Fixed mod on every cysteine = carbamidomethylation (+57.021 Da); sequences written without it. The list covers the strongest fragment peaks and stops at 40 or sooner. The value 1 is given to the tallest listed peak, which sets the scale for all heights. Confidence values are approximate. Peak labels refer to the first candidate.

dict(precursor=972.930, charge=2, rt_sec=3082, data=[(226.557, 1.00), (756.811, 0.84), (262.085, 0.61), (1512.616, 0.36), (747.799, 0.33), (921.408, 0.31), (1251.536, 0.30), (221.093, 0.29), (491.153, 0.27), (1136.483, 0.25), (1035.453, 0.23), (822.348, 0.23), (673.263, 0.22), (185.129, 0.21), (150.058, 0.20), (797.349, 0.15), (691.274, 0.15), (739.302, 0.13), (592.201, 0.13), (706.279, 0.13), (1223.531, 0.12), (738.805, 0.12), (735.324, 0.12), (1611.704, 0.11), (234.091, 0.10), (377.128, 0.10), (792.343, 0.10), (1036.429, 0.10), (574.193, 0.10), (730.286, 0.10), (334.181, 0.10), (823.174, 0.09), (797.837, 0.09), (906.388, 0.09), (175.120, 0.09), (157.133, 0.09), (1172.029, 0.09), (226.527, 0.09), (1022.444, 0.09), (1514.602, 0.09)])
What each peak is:
150.06,y1+ +M
221.09,y2+ +A
334.18,y3+ +I
262.09,b2+ +TC
491.15,b4+ +ND
592.20,b5+ +T
691.27,b6+ +V
906.39,b8+ +SK
1035.45,b9+ +E
1136.48,b10+ +T
1223.53,b11+ +S
1512.62,b14+ +SSD
756.81,b14++
1611.70,b15+ +V
574.19,b5-H2O+
673.26,b6-H2O+
747.80,b14-H2O++
797.35,b15-H2O++
797.84,b15-NH3++
234.09,a2+
157.13,int(IA-CO)
185.13,int(IA)
377.13,int(SSSD)
Leading candidate: TCNDTVSKETSSSDVIAM [very strong, 99%]
Chemical formula: C76H129N21O34S2; Matched intensity: 62%; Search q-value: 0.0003; Organism: Fervidobacterium changbaicum; Order taken from the database: T1-C2, N3-D4, S7-K8, S12-D14

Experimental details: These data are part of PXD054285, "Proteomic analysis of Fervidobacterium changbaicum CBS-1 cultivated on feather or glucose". The origin of the sample is Fervidobacterium changbaicum. The protein sample was treated with trypsin for digestion. For these measurements the instrument was Orbitrap Exploris 480.